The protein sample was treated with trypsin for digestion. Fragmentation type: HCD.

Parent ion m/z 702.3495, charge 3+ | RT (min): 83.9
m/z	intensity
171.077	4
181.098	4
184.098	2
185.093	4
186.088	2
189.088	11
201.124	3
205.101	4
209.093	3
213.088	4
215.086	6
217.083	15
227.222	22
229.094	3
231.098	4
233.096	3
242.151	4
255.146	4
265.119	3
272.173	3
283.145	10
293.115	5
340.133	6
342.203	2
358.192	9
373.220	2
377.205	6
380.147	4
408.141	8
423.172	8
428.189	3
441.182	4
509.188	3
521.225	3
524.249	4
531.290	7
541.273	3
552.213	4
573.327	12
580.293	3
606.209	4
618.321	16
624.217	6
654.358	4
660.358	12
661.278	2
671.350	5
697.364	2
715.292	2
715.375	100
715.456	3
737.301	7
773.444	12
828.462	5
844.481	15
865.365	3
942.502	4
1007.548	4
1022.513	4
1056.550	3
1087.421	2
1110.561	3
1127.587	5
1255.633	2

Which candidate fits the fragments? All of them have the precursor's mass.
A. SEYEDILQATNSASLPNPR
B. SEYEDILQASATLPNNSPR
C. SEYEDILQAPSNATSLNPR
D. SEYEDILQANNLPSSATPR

D fits best.

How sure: 90%
Fragment annotation:
185.09  PS internal
186.09  AN internal
189.09  a2
217.08  b2
229.09  NN internal
242.15  LQ internal
255.15  y2-NH3
265.12  EY-CO internal
272.17  y2
293.12  EY internal
342.20  DIL internal
358.19  y7++
373.22  y3
380.15  b3
408.14  YED internal
428.19  QANN internal
509.19  b4
521.23  YEDI internal
531.29  y5
606.21  b5-H2O
618.32  y6
624.22  b5
697.36  y7-H2O
715.38  y7
737.30  b6
828.46  y8
942.50  y9
1056.55  y10
1110.56  y11-NH3
1127.59  y11
1255.63  y12